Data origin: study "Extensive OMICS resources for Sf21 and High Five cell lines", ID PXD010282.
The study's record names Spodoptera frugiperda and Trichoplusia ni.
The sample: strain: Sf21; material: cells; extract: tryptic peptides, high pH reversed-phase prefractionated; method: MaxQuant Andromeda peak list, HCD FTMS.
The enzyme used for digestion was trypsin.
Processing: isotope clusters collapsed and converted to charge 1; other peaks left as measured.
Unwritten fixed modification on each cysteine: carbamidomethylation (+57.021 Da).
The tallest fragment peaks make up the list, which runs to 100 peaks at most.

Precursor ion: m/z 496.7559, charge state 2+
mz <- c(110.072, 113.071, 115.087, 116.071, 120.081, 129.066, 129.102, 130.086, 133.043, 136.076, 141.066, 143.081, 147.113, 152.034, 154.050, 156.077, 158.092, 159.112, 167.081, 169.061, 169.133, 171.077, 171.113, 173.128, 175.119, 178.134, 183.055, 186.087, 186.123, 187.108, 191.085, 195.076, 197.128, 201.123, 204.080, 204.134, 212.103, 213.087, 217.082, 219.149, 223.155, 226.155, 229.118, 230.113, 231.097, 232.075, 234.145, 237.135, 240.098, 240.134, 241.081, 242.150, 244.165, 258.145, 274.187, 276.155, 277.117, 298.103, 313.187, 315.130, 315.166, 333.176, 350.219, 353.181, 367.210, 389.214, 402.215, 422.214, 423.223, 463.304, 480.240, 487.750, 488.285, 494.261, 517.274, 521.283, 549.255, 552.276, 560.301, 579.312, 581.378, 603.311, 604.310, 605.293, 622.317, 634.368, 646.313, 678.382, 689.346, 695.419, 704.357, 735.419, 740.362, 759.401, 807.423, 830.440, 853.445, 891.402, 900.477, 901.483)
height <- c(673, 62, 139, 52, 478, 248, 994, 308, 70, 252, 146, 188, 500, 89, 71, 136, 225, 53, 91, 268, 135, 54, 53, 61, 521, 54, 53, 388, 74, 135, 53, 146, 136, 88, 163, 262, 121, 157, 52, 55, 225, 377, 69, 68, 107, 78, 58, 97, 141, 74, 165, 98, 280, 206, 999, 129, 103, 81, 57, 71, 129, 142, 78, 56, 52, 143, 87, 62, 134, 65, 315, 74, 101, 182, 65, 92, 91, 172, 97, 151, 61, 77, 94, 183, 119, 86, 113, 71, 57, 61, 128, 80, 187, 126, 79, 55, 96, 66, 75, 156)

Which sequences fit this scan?
GQEVVFEGK
ID confidence: confident

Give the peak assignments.
| m/z | ion |
|---|---|
| 120.081 | Imm-F |
| 129.102 | y(1)-H2O |
| 130.086 | y(1)-NH3 |
| 147.113 | y(1) |
| 158.092 | a(2) |
| 169.061 | b(2)-NH3 |
| 186.087 | b(2) |
| 186.123 | y(2)-H2O |
| 187.108 | y(2)-NH3 |
| 204.134 | y(2) |
| 298.103 | b(3)-NH3 |
| 315.130 | b(3) |
| 315.166 | y(3)-H2O |
| 333.176 | y(3) |
| 480.240 | y(4) |
| 487.750 | prec-H2O^2 |
| 579.312 | y(5) |
| 678.382 | y(6) |
| 807.423 | y(7) |

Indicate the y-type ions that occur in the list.
y1, y2, y3, y4, y5, y6 and y7.

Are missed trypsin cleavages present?
Zero.